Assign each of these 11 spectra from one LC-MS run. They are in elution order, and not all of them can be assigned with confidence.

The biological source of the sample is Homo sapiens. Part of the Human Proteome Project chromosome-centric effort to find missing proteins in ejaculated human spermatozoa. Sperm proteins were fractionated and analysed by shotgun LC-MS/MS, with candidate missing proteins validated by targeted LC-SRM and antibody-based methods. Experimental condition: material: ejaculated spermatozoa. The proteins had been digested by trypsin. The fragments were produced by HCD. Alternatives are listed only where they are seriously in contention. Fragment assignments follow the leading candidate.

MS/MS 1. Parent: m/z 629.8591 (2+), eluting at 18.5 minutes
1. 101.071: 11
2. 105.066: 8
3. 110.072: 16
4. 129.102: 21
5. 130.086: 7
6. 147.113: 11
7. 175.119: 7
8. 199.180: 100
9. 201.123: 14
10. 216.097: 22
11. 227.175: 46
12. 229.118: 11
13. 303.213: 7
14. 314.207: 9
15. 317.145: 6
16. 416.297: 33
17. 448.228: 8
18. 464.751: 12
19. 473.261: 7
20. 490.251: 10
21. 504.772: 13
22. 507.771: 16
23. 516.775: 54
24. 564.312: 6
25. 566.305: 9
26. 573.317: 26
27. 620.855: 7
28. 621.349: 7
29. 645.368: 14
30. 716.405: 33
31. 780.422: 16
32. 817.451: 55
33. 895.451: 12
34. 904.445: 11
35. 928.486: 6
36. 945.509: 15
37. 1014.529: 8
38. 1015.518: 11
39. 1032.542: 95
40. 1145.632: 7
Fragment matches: 147.113: y1, 303.213: y2, 416.297: y3, 645.368: y5, 716.405: y6, 817.451: y7, 945.509: y8, 473.261: y8(2+), 1032.542: y9, 516.775: y9(2+), 1145.632: y10, 573.317: y10(2+), 227.175: b2, 314.207: b3, 129.102: y1-18, 130.086: y1-17, 928.486: y8-17, 1014.529: y9-18, 1015.518: y9-17, 507.771: y9-18(2+), 564.312: y10-18(2+), 199.180: a2, 620.855: p-18(2+), 621.349: p-17(2+), 201.123: internal LS, 216.097: internal SQ, 229.118: internal DL, 317.145: internal SQT, 101.071: immonium Q
First choice: ILSQTANDLRK
ID confidence: 0.99
Bond coverage: 9 of 10

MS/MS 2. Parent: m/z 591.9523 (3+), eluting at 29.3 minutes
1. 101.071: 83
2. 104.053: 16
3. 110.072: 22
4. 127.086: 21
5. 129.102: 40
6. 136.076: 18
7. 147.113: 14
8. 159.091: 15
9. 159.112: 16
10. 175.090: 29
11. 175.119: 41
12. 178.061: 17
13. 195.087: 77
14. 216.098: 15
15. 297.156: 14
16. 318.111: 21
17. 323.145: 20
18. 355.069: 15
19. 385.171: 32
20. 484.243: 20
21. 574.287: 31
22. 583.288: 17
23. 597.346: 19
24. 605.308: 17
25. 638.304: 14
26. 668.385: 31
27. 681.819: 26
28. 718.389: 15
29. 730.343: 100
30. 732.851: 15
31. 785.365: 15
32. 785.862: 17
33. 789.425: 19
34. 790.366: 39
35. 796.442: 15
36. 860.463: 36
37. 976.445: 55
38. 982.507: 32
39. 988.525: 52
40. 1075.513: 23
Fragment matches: 175.119: y1, 790.366: y6, 976.445: y7, 1075.513: y8, 638.304: y10(2+), 681.819: y11(2+), 730.343: y12(2+), 785.365: y13-18(2+), 785.862: y13-17(2+), 297.156: b3-18, 159.112: a2, 385.171: internal PSAE, 484.243: internal PSAEV, 101.071: immonium Q, 159.091: immonium W
First choice: VSQPSAEVWNEN[Deamidated]KER
ID confidence: 0.50
Also possible: VSQPSAEVWN[Deamidated]ENKER (prob. 0.50)

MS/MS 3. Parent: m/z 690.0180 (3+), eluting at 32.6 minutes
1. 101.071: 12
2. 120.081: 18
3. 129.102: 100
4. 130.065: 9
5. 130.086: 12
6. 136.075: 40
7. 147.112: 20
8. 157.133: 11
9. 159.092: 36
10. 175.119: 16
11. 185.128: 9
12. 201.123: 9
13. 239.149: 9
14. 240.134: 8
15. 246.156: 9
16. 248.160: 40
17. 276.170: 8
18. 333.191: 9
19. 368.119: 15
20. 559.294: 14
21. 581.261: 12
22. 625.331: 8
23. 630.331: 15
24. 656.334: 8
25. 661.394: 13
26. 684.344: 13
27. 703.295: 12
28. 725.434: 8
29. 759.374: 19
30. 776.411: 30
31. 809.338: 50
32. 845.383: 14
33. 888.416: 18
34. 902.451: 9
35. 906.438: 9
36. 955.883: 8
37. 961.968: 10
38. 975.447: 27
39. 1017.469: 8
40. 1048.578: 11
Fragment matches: 147.112: y1, 248.160: y2, 661.394: y6, 776.411: y7, 906.438: y16(2+), 845.383: b7, 1017.469: b9, 129.102: y1-18, 130.086: y1-17, 759.374: y7-17, 961.968: y17-17(2+), 239.149: b2-18, 240.134: b2-17, 120.081: b2-18(2+), 684.344: p-17(3+), 101.071: immonium Q
First choice: KQC[Carbamidomethyl]DVVDTAFKN[Deamidated]GLKDTK
ID confidence: 0.90
Bond coverage: 7 of 17

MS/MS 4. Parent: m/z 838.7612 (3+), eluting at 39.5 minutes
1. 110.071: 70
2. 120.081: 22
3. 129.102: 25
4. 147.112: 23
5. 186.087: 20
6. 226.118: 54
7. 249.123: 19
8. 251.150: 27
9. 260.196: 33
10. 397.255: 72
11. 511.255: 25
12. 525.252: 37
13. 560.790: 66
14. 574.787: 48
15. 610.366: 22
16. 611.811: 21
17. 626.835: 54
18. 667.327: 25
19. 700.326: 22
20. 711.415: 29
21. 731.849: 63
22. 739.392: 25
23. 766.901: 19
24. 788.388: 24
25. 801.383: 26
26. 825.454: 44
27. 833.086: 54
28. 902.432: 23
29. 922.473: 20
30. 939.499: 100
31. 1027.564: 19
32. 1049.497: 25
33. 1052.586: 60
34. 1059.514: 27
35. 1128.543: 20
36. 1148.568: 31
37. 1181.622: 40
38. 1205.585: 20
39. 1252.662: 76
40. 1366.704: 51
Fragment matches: 147.112: y1, 260.196: y2, 397.255: y3, 610.366: y5, 711.415: y6, 825.454: y7, 939.499: y8, 1052.586: y9, 1181.622: y10, 1366.704: y12, 801.383: b7, 902.432: b8, 1049.497: b9, 525.252: b9(2+), 1148.568: b10, 574.787: b10(2+), 1205.585: b11, 667.327: b12(2+), 731.849: b13(2+), 788.388: b14(2+), 1059.514: b19(2+), 129.102: y1-18, 922.473: y8-17, 833.086: p-17(3+), 186.087: internal GQ, 249.123: internal TF, 251.150: internal HL, 110.071: immonium H, 120.081: immonium F
First choice: TGDNRKETFVGQELNNTNVHLK
ID confidence: 0.99
Bond coverage: 14 of 21

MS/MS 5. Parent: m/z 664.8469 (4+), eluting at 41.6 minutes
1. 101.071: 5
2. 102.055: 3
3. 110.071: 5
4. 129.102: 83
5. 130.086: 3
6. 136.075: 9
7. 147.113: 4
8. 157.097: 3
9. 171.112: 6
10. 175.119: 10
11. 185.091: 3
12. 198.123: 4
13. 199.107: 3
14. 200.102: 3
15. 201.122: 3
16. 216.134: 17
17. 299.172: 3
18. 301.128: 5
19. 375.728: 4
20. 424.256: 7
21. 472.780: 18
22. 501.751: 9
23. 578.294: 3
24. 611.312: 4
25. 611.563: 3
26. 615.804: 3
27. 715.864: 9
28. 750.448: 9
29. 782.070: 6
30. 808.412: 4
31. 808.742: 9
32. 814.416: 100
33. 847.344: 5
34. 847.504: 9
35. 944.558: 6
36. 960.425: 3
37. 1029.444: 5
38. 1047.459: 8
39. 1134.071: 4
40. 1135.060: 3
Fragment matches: 175.119: y1, 501.751: y8(2+), 615.804: y10(2+), 715.864: y12(2+), 782.070: y20(3+), 814.416: y21(3+), 216.134: b2, 157.097: b3(2+), 198.123: b2-18, 199.107: b2-17, 185.091: internal PS, 201.122: internal TV, 101.071: immonium Q, 102.055: immonium E
First choice: SKPSQIRDNTVSIIDEEQLRGDR
ID confidence: 0.90
Bond coverage: 6 of 22

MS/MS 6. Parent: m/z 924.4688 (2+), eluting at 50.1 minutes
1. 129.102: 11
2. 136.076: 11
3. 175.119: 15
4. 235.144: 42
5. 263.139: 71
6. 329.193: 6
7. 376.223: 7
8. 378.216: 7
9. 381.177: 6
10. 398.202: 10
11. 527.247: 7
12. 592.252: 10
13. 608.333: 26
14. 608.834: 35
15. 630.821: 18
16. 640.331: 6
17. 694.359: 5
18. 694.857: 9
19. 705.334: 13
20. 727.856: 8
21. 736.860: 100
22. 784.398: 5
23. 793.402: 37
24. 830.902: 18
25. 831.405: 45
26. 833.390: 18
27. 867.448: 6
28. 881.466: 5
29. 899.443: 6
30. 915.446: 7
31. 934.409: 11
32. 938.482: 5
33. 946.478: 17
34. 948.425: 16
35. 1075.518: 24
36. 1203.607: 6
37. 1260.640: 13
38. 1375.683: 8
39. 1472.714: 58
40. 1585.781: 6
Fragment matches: 175.119: y1, 592.252: y4, 705.334: y5, 833.390: y6, 946.478: y7, 1075.518: y8, 1203.607: y9, 1260.640: y10, 630.821: y10(2+), 1472.714: y12, 736.860: y12(2+), 793.402: y13(2+), 263.139: b2, 376.223: b3, 727.856: y12-18(2+), 784.398: y13-18(2+), 235.144: a2, 398.202: internal PDGK, 527.247: internal PDGKE, 640.331: internal PDGKEI, 136.076: immonium Y
First choice: YVLPDGKEIQLC[Carbamidomethyl]QER
ID confidence: 0.99
Bond coverage: 10 of 14

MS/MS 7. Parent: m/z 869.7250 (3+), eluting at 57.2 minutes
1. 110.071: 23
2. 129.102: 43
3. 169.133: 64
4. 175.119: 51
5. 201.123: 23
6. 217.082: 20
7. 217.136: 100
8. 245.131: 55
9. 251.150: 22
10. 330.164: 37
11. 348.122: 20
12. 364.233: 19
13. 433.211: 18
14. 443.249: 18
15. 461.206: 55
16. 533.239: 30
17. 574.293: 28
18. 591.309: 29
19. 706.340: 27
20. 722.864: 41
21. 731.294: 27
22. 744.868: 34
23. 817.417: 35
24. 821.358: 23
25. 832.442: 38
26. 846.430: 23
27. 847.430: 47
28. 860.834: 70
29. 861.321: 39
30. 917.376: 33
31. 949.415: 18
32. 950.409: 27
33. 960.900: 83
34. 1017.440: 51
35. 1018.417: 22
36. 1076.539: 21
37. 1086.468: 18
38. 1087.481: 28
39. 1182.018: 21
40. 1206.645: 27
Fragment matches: 175.119: y1, 591.309: y5, 706.340: y6, 821.358: y7, 950.409: y8, 1087.481: y9, 731.294: y12(2+), 860.834: y15(2+), 917.376: y16(2+), 960.900: y17(2+), 1017.440: y18(2+), 1182.018: y21(2+), 245.131: b2, 461.206: b4, 574.293: b5, 217.136: a2, 433.211: a4, 201.123: internal IS, 217.082: internal TD, 330.164: internal TDI, 348.122: internal MTD, 443.249: internal TDII, 110.071: immonium H
First choice: IMTDIISIGSDNEMHEN[Deamidated]DESVTR
ID confidence: 0.90
Also possible: IMTDIISIGSDN[Deamidated]EMHENDESVTR (prob. 0.05)
Bond coverage: 13 of 22

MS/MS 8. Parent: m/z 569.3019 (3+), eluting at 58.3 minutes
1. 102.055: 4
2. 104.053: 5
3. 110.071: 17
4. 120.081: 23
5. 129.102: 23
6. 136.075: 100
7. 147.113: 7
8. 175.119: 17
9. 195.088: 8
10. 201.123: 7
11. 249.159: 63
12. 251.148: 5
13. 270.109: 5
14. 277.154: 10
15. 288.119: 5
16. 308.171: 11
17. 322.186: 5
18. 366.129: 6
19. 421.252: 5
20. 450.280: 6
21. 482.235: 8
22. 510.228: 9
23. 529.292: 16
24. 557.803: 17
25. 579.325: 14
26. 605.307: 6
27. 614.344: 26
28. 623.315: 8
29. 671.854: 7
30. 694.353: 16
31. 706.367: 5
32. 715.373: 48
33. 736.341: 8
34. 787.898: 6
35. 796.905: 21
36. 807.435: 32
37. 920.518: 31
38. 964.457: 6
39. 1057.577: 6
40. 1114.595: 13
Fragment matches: 175.119: y1, 322.186: y2, 450.280: y3, 579.325: y4, 694.353: y5, 807.435: y6, 920.518: y7, 1057.577: y8, 529.292: y8(2+), 1114.595: y9, 557.803: y9(2+), 614.344: y10(2+), 671.854: y11(2+), 715.373: y12(2+), 796.905: y13(2+), 277.154: b2, 706.367: y12-18(2+), 787.898: y13-18(2+), 249.159: a2, 195.088: internal GH, 251.148: internal HL, 308.171: internal IGH, 366.129: internal YSD, 421.252: internal IGHL, 102.055: immonium E, 110.071: immonium H, 120.081: immonium F, 136.075: immonium Y
First choice: LYSDIGHLLDEKFR
ID confidence: 0.99
Bond coverage: 13 of 13

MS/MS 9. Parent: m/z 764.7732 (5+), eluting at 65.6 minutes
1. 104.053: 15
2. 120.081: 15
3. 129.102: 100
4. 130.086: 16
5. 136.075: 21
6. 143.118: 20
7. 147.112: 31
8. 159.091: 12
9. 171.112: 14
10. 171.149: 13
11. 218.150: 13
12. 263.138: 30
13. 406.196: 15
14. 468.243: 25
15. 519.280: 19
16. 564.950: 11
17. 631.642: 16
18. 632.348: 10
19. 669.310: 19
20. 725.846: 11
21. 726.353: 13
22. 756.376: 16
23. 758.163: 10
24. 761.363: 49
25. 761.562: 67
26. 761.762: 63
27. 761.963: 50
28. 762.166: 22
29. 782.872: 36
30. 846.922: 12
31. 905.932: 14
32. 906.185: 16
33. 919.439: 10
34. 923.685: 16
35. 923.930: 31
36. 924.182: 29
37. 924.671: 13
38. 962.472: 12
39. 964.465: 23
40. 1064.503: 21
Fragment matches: 147.112: y1, 218.150: y2, 468.243: y8(2+), 669.310: y12(2+), 725.846: y13(2+), 782.872: y14(2+), 846.922: y15(2+), 564.950: y15(3+), 631.642: y17(3+), 964.465: b16(2+), 919.439: b24(3+), 129.102: y1-18, 130.086: y1-17, 761.363: p-17(5+), 104.053: immonium M, 726.353: y13(2+)+i, 761.562: p-17(5+)+i, 761.762: p-17(5+)+2i, 761.963: p-17(5+)+3i
First choice: KANEDELKRLDEELEDAEKNLGESEIRDAMMAK
ID confidence: 0.90
Bond coverage: 9 of 32

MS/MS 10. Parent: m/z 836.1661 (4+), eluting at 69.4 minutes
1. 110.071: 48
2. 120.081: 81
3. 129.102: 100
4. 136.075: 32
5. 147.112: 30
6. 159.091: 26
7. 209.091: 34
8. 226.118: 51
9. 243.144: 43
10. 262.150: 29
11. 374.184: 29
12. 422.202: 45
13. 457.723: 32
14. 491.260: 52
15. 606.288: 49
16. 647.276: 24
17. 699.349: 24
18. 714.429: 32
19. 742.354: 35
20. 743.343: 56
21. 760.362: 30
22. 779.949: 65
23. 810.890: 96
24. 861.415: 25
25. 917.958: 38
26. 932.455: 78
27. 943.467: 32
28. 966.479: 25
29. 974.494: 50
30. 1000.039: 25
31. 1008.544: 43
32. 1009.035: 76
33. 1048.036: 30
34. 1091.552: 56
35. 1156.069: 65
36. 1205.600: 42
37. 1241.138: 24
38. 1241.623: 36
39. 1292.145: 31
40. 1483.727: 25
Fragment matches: 147.112: y1, 491.260: y4, 606.288: y5, 743.343: y6, 943.467: y8, 1483.727: y14, 742.354: y14(2+), 810.890: y15(2+), 917.958: y17(2+), 974.494: y18(2+), 1048.036: y19(2+), 1091.552: y20(2+), 1156.069: y21(2+), 1205.600: y22(2+), 1241.138: y23(2+), 243.144: b2, 374.184: b3, 647.276: b6, 760.362: b7, 861.415: b8, 932.455: b9, 129.102: y1-18, 226.118: b2-17, 422.202: b8-18(2+), 457.723: b9-18(2+), 110.071: immonium H, 120.081: immonium F, 159.091: immonium W
First choice: NKMN[Deamidated]GTLTAVESFLTIHSGPEGLSIHDGTWK
ID confidence: 0.99
Bond coverage: 18 of 30

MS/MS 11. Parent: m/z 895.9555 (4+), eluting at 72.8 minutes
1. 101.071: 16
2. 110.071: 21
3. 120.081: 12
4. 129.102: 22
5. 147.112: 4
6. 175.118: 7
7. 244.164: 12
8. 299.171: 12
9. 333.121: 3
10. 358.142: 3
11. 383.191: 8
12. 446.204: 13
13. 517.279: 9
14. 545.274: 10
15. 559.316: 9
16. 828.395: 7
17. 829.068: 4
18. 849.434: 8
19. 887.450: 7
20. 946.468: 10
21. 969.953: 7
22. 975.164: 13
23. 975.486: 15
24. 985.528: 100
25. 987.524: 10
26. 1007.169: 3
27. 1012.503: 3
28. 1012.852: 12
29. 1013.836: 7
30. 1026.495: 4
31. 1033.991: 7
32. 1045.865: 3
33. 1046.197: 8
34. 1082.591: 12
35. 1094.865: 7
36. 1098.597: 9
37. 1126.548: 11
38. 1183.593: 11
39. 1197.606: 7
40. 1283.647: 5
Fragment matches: 175.118: y1, 559.316: y5, 985.528: y9, 1098.597: y10, 1033.991: y18(2+), 1126.548: y20(2+), 975.164: y27(3+), 1012.852: y28(3+), 1045.865: y29(3+), 1094.865: y30(3+), 299.171: b3, 446.204: b4, 545.274: b5, 828.395: b23(3+), 517.279: a5, 333.121: internal GQM[Oxidation], 101.071: immonium Q, 110.071: immonium H, 1046.197: y29(3+)+i
First choice: LGQM[Oxidation]VLSGVDTVLGKSEEWADNHLPLTDAELAR
ID confidence: 0.90
Bond coverage: 10 of 32